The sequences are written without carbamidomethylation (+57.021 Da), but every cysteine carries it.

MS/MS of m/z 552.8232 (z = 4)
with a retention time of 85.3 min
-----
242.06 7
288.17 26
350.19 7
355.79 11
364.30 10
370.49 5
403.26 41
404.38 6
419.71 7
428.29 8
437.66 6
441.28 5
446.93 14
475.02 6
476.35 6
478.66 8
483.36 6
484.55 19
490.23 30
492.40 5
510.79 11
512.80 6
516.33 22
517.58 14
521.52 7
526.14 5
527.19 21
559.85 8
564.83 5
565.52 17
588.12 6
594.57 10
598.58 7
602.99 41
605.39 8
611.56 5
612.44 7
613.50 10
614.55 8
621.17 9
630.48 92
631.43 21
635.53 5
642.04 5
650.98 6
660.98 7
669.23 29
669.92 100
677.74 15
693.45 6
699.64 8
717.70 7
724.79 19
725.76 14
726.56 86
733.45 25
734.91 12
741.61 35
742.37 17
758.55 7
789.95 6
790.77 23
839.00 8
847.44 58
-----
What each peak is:
mz,ion
630.48,y5+
847.44,b14++
403.26,y3+
602.99,b15+++
741.61,y12++
288.17,y2+
516.33,y4+
631.43,y5+ isotope
527.19,b13+++
484.55,b12+++ or b8++
677.74,y11++
446.93,b11+++
613.50,y15+++ or y5-NH3+
364.30,b6++
621.17,y10++
605.39,b10++
428.29,b7++
758.55,y6+
242.06,b2+
598.58,b5+
404.38,y3+ isotope
789.95,b13++
What it could be:
* IKENLEQLKIQIQNIDIR 99%
Modified residues: none
Chemical formula: C97H170N28O30
Monoisotopic mass: 2207.2638 Da
Precursor error: -0.0 ppm
Intensity explained: 45%
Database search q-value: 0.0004
Organism: Gallus gallus
Measured neutral mass: 2207.264 Da
Order taken from the database: I1-K2, E3-L5, K9-I10, I17-R18

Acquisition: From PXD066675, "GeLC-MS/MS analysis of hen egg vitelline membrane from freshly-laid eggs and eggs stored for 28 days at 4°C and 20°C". Biological source: Gallus gallus. Conditions of this sample: strain: Lohmann Tradition laying hens; material: egg vitelline membrane; time: 0 days (freshly laid); treatment: none (freshly laid). Proteins were digested with trypsin. Run on LTQ Orbitrap Velos. Fragments were measured at unit resolution, so match them within 0.5 m/z.